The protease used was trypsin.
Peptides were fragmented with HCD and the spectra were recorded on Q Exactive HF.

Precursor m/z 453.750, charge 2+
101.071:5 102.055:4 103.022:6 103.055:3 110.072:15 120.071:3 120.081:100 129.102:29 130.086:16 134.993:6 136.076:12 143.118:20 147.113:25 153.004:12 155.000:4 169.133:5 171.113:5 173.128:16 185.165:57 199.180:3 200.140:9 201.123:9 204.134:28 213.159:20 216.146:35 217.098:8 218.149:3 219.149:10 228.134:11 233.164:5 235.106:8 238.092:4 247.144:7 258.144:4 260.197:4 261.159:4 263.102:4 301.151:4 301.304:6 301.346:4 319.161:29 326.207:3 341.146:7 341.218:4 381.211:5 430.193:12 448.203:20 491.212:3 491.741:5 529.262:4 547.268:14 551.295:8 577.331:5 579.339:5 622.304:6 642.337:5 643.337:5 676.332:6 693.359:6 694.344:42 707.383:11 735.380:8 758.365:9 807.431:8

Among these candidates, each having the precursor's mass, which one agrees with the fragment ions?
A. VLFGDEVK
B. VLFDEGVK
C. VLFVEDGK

VLFVEDGK, listed as C.

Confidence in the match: firm, 99%
Fragment matches:
102.055 → imm E
120.081 → imm F
129.102 → y1-H2O
130.086 → y1-NH3
147.113 → y1
185.165 → a2
204.134 → y2
213.159 → b2
219.149 → FV-CO internal
233.164 → LF-CO internal
247.144 → FV internal
261.159 → LF internal
301.151 → y3-H2O
319.161 → y3
430.193 → y4-H2O
448.203 → y4
491.212 → FVED internal
529.262 → y5-H2O
547.268 → y5
676.332 → y6-H2O
694.344 → y6
807.431 → y7